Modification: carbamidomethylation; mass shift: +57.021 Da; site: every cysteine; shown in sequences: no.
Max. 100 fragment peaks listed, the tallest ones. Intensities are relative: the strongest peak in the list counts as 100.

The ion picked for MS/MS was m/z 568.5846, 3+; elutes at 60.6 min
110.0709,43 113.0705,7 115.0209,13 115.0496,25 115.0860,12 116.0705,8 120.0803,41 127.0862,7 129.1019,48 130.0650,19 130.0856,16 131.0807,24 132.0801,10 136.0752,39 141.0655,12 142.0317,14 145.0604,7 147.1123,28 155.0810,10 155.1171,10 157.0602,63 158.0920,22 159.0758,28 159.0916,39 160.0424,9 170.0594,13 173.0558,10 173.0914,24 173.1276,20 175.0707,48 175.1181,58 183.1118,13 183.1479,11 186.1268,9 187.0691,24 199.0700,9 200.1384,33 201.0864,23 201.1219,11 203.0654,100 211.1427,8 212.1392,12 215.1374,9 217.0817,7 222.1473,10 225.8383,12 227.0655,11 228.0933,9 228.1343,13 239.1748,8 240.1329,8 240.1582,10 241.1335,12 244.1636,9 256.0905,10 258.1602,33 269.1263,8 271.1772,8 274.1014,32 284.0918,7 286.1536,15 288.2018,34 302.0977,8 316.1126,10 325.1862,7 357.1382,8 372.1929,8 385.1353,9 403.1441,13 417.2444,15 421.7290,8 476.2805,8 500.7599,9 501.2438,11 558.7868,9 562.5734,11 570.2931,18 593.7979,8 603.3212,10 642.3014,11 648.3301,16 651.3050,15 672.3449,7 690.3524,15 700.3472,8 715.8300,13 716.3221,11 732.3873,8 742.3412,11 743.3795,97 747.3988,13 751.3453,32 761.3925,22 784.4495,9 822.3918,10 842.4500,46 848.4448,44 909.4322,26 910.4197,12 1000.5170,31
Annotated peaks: none
Possible identities: not identified

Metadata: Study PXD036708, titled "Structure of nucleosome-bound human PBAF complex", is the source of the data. Sample origin: Homo sapiens. Conditions of this sample: strain: Expi293F; material: purified recombinant PBAF complex bound to acetylated nucleosome; treatment: DSS cross-linking with ADP-BeF3. Cleaved with trypsin. MS/MS on Q Exactive, fragmentation by HCD.